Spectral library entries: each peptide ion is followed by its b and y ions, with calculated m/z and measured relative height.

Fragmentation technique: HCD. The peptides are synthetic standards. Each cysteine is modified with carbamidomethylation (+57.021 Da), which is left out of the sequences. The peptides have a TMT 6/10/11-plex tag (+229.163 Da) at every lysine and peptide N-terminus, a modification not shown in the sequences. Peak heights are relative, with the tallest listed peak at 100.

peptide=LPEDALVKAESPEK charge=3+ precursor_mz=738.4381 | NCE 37
343.254 (100) (b1)
376.276 (25) (y1)
440.307 (1) (b2)
445.245 (2) (y6^2)
505.318 (3) (y2)
569.350 (5) (b3)
602.371 (34) (y3)
623.874 (16) (y7^2)
662.916 (17) (b8^2)
673.408 (9) (y8^2)
684.377 (31) (b4)
689.403 (33) (y4)
698.434 (8) (b9^2)
729.950 (8) (y9^2)
755.414 (9) (b5)
762.956 (17) (b10^2)
765.469 (33) (y10^2)
806.472 (9) (b11^2)
818.446 (14) (y5)
822.982 (8) (y11^2)
868.498 (11) (b6)
887.504 (4) (y12^2)
889.483 (25) (y6)
919.519 (5) (b13^2)
936.030 (93) (y13^2)
967.566 (8) (b7)
1246.741 (10) (y7)
1345.809 (4) (y8)
1458.893 (2) (y9)

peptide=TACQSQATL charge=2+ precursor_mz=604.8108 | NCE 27
132.102 (8) (y1)
233.150 (94) (y2)
304.187 (14) (y3)
402.255 (11) (b2)
562.286 (21) (b3)
690.344 (64) (b4)
777.376 (53) (b5)
905.435 (81) (b6)
976.472 (100) (b7)

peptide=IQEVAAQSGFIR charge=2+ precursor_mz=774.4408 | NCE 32
175.119 (61) (y1)
288.203 (5) (y2)
343.254 (97) (b1)
435.271 (3) (y3)
471.313 (40) (b2)
492.293 (7) (y4)
579.325 (11) (y5)
600.355 (63) (b3)
699.424 (42) (b4)
707.383 (13) (y6)
770.461 (44) (b5)
778.421 (21) (y7)
841.498 (36) (b6)
849.458 (47) (y8)
948.526 (41) (y9)
969.557 (22) (b7)
1056.589 (10) (b8)
1077.569 (36) (y10)
1113.610 (23) (b9)
1205.627 (100) (y11)
1260.679 (30) (b10)
1373.763 (22) (b11)

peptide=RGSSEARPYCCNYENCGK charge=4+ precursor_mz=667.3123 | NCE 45
193.639 (2) (b1^2)
297.168 (3) (y3^2)
373.703 (12) (b5^2)
376.276 (46) (y1)
386.271 (12) (b1)
409.222 (4) (b6^2)
411.889 (5) (b9^3)
433.297 (100) (y2)
443.293 (3) (b2)
465.233 (9) (b10^3)
487.272 (11) (b7^2)
518.577 (13) (b11^3)
535.799 (3) (b8^2)
556.591 (18) (b12^3)
557.263 (6) (y7^2)
593.328 (42) (y3)
617.331 (13) (b9^2)
697.346 (9) (b10^2)
707.371 (30) (y4)
746.399 (17) (b5)
777.361 (8) (b11^2)
817.437 (6) (b6)
834.383 (47) (b12^2)
836.413 (9) (y5)
973.538 (2) (b7)
980.436 (4) (b14^2)

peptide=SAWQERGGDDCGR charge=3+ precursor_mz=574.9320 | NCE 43
175.119 (27) (y1)
232.140 (9) (y2)
317.202 (18) (b1)
388.239 (54) (b2)
392.171 (100) (y3)
446.688 (11) (y8^2)
494.264 (6) (b6^2)
507.198 (31) (y4)
511.209 (2) (y9^2)
522.775 (1) (b7^2)
551.286 (2) (b8^2)
574.319 (27) (b3)
608.799 (23) (b9^2)
622.225 (4) (y5)
666.312 (40) (b10^2)
668.278 (3) (y11^2)
679.246 (6) (y6)
702.377 (11) (b4)
703.797 (3) (y12^2)
736.268 (27) (y7)
774.839 (6) (b12^2)
831.420 (5) (b5)

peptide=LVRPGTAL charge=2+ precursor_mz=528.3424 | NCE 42
132.102 (51) (y1)
203.139 (53) (y2)
304.187 (4) (y3)
343.254 (100) (b1)
376.753 (10) (b5^2)
427.276 (22) (b6^2)
442.323 (69) (b2)
458.261 (86) (y5)
462.795 (16) (b7^2)
598.424 (10) (b3)
614.362 (14) (y6)
713.430 (51) (y7)

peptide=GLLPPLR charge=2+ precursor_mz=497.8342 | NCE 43
175.119 (63) (y1)
287.192 (18) (b1)
288.203 (2) (y2)
385.256 (4) (y3)
400.276 (63) (b2)
482.309 (25) (y4)
513.360 (100) (b3)
595.393 (4) (y5)
610.413 (3) (b4)
708.477 (2) (y6)

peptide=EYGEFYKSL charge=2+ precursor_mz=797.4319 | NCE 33
359.213 (100) (b1)
522.276 (35) (b2)
576.392 (32) (y3)
579.298 (15) (b3)
618.329 (1) (y8^2)
688.369 (99) (b7^2)
708.340 (45) (b4)
731.885 (62) (b8^2)
739.455 (29) (y4)
855.409 (25) (b5)
886.524 (29) (y5)
1015.566 (8) (y6)
1018.472 (17) (b6)
1072.588 (26) (y7)
1235.651 (38) (y8)

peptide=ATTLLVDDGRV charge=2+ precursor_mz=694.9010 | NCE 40
118.086 (2) (y1)
274.187 (2) (y2)
301.207 (31) (b1)
331.209 (100) (y3)
402.255 (22) (b2)
446.236 (50) (y4)
503.303 (36) (b3)
561.263 (6) (y5)
616.387 (56) (b4)
636.361 (7) (b10^2)
660.331 (5) (y6)
729.471 (42) (b5)
773.415 (4) (y7)
828.539 (9) (b6)
886.499 (4) (y8)
943.566 (14) (b7)
987.547 (4) (y9)
1058.593 (12) (b8)
1088.595 (7) (y10)
1115.615 (3) (b9)